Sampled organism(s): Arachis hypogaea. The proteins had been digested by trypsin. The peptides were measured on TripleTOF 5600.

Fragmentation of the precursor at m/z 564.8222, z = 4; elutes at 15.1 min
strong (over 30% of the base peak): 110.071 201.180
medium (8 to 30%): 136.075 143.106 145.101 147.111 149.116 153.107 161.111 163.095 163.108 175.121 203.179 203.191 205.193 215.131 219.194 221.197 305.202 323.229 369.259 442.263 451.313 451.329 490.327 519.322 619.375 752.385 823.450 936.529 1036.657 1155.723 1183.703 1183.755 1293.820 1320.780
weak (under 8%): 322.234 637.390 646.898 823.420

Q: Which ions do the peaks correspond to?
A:
mz,ion
451.313,y1 +K[iTRAQ8plex]
637.390,y3 +EG
752.385,y4 +D
823.450,y5 +A
936.529,y6 +I
369.259,b1^2 +[iTRAQ8plex]-K[iTRAQ8plex]
490.327,b3^2 +IE
1036.657,b4 +G
1183.755,b5 +F
1320.780,b6 +H
619.375,y3-H2O
1155.723,a5
110.071,immonium H

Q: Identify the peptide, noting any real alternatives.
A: [iTRAQ8plex]-K[iTRAQ8plex]IEGFHIADEGK[iTRAQ8plex]
Estimated confidence: 0.99

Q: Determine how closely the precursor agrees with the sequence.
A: The calculated m/z is 564.8333, so the error is -19.7 ppm.

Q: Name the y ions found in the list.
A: y1, y3, y4, y5 and y6.

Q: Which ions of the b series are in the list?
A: b1, b3, b4, b5 and b6.